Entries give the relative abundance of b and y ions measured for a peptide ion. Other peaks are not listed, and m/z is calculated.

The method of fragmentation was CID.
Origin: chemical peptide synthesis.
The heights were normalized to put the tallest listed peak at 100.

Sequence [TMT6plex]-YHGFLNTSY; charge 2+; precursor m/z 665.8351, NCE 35
[269.113,8.1] y2
[367.695,24.3] b4++
[370.161,8.1] y3
[393.234,8.1] b1
[424.237,32.4] b5++
[481.258,94.6] b6++
[484.204,13.5] y4
[530.292,40.6] b2
[531.782,100.0] b7++
[575.298,59.5] b8++
[587.314,13.5] b3
[597.288,13.5] y5
[734.382,48.7] b4
[801.378,13.5] y7
[847.466,75.7] b5
[938.437,8.1] y8
[961.509,40.6] b6
[1062.557,5.4] b7

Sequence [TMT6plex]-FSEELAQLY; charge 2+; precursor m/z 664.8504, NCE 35
[295.165,30.0] y2
[423.224,10.0] y3
[494.261,5.0] y4
[722.356,10.0] b4
[835.440,40.0] b5
[906.477,35.0] b6
[1034.536,100.0] b7

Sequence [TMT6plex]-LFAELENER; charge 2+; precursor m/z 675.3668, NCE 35
[304.162,5.0] y2
[343.254,48.0] b1
[418.204,52.0] y3
[490.323,42.0] b2
[504.243,19.0] y8++
[547.247,9.0] y4
[561.360,33.0] b3
[660.331,72.0] y5
[690.402,86.0] b4
[789.374,19.0] y6
[803.486,45.0] b5
[860.411,43.0] y7
[932.529,82.0] b6
[1007.479,100.0] y8
[1046.572,18.0] b7
[1175.615,43.0] b8

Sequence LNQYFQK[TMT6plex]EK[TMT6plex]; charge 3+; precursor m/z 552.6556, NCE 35
[228.134,6.0] b2
[356.193,10.0] b3
[376.276,31.0] y1
[431.792,44.0] y3++
[495.821,42.0] y4++
[505.318,38.0] y2
[519.256,22.0] b4
[569.355,100.0] y5++
[576.324,17.0] b7++
[640.845,16.0] b8++
[650.887,87.0] y6++
[666.325,8.0] b5
[714.916,70.0] y7++
[771.938,5.0] y8++
[794.383,13.0] b6

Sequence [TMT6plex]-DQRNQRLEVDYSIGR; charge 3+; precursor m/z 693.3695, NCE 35
[345.197,23.1] b1
[432.257,1.5] y4
[473.256,1.5] b2
[514.283,7.7] b6++
[570.825,27.7] b7++
[595.320,92.3] y5
[604.325,3.1] y10++
[629.357,4.6] b3
[635.347,15.4] b8++
[668.354,7.7] y11++
[684.881,4.6] b9++
[710.347,4.6] y6
[725.376,13.9] y12++
[742.394,100.0] b10++
[743.400,10.8] b4
[803.426,1.5] y13++
[809.415,10.8] y7
[823.926,1.5] b11++
[867.442,32.3] b12++
[871.458,1.5] b5
[923.984,3.1] b13++
[938.458,6.2] y8
[952.495,21.5] b14++
[1051.542,9.2] y9